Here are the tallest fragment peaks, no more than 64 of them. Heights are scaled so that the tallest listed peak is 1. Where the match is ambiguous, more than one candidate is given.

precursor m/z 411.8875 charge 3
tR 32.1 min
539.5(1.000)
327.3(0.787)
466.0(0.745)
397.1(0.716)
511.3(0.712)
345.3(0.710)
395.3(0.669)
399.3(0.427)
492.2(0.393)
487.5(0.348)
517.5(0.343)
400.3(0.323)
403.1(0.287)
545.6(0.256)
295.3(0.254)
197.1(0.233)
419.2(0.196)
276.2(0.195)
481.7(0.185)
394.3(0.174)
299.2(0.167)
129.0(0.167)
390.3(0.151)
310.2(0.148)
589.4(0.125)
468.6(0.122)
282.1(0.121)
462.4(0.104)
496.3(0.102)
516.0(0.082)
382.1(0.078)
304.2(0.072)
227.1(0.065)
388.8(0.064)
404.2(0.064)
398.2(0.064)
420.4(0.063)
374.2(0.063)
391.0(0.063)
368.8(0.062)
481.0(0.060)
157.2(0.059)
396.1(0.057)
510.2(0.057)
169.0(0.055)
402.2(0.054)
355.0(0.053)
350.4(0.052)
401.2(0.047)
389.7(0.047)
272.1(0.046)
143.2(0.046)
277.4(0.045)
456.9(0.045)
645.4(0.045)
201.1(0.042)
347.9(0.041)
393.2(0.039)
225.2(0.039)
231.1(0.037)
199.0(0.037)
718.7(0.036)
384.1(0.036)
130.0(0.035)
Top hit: [+57.0215]-VFDPEGKGSLK, 0.80; or other, 0.20
Measured neutral mass: 1232.641 Da
Peak labels: y(10) 2+ (539.5), y(9) 2+ (466.0), y(6) 2+ (295.3), b(3) (419.2), a(2) (276.2), a(1) or y(1)-H2O (129.0), y(6) (589.4), b(2) (304.2), b(3) isotope (420.4), b(1) (157.2), b(5) (645.4)

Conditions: Species sampled: Mus musculus. The proteins underwent trypsin digestion. The instrument in this experiment was LTQ Orbitrap Elite; ions were fragmented by CID. The fragment scans are low resolution (about ±0.5 m/z).